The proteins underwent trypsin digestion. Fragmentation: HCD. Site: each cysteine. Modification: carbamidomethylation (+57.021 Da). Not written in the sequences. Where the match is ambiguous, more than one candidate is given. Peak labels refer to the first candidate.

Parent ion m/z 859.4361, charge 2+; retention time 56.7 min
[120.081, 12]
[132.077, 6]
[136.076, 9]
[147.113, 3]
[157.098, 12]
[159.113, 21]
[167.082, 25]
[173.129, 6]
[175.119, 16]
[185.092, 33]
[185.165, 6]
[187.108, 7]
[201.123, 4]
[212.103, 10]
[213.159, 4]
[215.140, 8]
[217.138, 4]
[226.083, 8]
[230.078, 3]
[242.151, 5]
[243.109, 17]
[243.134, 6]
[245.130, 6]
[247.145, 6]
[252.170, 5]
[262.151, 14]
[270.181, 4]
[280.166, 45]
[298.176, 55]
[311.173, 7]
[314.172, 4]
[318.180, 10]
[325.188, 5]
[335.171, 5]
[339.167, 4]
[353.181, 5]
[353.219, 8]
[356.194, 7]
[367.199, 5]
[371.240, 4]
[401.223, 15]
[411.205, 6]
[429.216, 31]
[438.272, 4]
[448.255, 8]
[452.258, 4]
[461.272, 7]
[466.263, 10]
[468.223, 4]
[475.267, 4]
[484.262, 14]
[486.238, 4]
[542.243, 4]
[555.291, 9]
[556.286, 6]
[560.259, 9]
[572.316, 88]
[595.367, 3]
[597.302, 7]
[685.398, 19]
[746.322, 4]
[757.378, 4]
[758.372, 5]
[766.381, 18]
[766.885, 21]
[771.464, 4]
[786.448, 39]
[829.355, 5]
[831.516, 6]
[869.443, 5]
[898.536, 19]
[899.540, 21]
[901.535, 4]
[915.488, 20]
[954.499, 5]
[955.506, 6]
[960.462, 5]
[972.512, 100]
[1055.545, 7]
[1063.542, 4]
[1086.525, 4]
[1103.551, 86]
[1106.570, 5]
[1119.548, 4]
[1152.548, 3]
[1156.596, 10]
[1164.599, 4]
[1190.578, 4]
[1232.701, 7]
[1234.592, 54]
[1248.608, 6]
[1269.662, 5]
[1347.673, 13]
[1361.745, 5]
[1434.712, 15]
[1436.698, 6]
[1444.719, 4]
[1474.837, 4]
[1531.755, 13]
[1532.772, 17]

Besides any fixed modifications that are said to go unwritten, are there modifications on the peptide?
No.

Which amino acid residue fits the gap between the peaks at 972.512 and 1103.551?
That is a gap of 131.039, so it matches methionine (M) (residue mass 131.040).

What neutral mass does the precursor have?
It is 1716.858 Da, since (m/z − 1.00728) × 2 gives that value.

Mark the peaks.
175.119 is y1; 262.151 is y2; 475.267 is y4; 572.316 is y5; 685.398 is y6; 786.448 is y7; 915.488 is y8; 972.512 is y9; 1103.551 is y10; 1234.592 is y11; 1347.673 is y12; 1434.712 is y13; 1531.755 is y14; 766.381 is y14++; 187.108 is b2; 555.291 is y5-NH3; 954.499 is y9-H2O; 1086.525 is y10-NH3; 757.378 is y14-H2O++; 353.181 is b4-H2O; 466.263 is b5-H2O; 597.302 is b6-H2O; 159.113 is a2; 157.098 is internal PS-CO; 167.082 is internal PS-H2O; 173.129 is internal SL-CO; 185.092 is internal PS; 201.123 is internal SL; 212.103 is internal PN; 215.140 is internal TL; 217.138 is internal LM-CO; 245.130 is internal LM; 280.166 is internal PSL-H2O; 298.176 is internal PSL; 311.173 is internal PNV; 325.188 is internal LPN; 429.216 is internal PSLM; 560.259 is internal PSLMM; 766.885 is y14++ M+1; 955.506 is y9-H2O M+1

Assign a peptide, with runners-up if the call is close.
1) SVPSLMMGETLPNVSR [0.99]